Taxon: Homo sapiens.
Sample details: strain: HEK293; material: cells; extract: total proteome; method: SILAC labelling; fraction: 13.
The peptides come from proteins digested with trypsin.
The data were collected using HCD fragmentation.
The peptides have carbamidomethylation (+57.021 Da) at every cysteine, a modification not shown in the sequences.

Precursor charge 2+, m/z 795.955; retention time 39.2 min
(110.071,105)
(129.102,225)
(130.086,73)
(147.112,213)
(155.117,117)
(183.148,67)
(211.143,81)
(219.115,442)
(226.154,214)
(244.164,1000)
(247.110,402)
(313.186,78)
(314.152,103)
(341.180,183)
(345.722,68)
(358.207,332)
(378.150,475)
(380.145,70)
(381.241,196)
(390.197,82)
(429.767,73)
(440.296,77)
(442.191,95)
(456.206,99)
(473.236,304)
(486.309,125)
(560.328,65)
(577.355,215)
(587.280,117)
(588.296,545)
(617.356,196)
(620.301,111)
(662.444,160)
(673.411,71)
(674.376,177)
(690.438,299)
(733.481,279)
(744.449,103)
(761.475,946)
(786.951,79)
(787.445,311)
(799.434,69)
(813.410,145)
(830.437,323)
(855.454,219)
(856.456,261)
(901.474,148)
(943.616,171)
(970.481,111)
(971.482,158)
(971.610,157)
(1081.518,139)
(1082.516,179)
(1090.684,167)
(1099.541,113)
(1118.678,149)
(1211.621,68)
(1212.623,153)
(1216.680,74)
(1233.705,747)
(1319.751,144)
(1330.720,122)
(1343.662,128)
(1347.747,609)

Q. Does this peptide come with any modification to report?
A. Nope.

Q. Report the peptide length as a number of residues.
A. Residues: 14.

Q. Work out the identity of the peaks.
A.
* 110.071 = Imm-H
* 129.102 = y1-H2O+
* 130.086 = y1-NH3+
* 147.112 = y1+
* 183.148 = int. PL-CO
* 211.143 = int. PL
* 226.154 = y2-H2O+
* 244.164 = y2+
* 341.180 = y3-NH3+
* 358.207 = y3+
* 381.241 = b7++
* 429.767 = b8++
* 440.296 = b4+
* 456.206 = y4-NH3+
* 473.236 = y4+
* 486.309 = b9++
* 560.328 = b5-NH3+
* 577.355 = b5+
* 587.280 = int. PLFDN
* 617.356 = b11++
* 620.301 = y5+
* 662.444 = a6+
* 673.411 = b6-NH3+
* 674.376 = b12++
* 690.438 = b6+
* 733.481 = a7+
* 744.449 = b7-NH3+
* 761.475 = b7+
* 786.951 = parent-H2O++
* 787.445 = parent-NH3++
* 813.410 = y7-NH3+
* 830.437 = y7+
* 901.474 = y8+
* 943.616 = a9+
* 971.610 = b9+
* 1090.684 = a10+
* 1118.678 = b10+
* 1216.680 = b11-NH3+
* 1233.705 = b11+
* 1319.751 = a12+
* 1330.720 = b12-NH3+
* 1347.747 = b12+

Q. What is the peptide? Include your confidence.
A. RVLAHLAPLFDNPK, 99%

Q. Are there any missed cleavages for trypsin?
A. Total missed: 1 (after R1).

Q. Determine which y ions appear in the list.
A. y1, y2, y3, y4, y5, y7 and y8.

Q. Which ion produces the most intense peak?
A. That peak, m/z 244.164, is y2+: the last 2 residues (PK), charge 1+.

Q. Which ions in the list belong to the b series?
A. b4, b5, b6, b7, b8, b9, b10, b11 and b12.